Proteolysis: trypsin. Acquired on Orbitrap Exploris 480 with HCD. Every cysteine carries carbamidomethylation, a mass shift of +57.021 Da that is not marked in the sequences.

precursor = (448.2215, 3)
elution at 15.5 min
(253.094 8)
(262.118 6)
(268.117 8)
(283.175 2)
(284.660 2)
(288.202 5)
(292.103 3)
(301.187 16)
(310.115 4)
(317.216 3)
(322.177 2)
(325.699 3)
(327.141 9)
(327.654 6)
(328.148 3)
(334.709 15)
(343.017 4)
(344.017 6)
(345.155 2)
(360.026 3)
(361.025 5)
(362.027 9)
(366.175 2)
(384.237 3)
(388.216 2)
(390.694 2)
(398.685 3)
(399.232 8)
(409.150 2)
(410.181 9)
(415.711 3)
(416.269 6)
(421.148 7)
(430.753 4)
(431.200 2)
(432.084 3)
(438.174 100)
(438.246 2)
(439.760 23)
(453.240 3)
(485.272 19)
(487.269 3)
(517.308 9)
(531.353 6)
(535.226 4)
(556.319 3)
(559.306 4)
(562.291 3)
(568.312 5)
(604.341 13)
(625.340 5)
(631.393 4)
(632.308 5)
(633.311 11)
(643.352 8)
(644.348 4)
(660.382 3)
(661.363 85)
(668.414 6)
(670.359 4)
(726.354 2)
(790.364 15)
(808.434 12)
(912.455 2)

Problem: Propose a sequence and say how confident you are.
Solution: HDGQPFGSTQLR, probability 0.99

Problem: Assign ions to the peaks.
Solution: b2+ at 253.094; b5++ at 268.117; y2+ at 288.202; b3-H2O+ at 292.103; b3+ at 310.115; y6-H2O++ at 322.177; y3-NH3+ at 399.232; a4+ at 410.181; b4-NH3+ at 421.148; b4+ at 438.174; y8++ at 453.240; y4+ at 517.308; b5+ at 535.226; y5+ at 604.341; y6-H2O+ at 643.352; y6+ at 661.363; y7+ at 808.434
Probably co-isolated: NFM(+15.99)PSPGK/2 at m/z 447.21, with b2+ at 262.118; y3+ at 301.187; y4+ at 388.216; y5+ at 485.272; y6+ at 632.308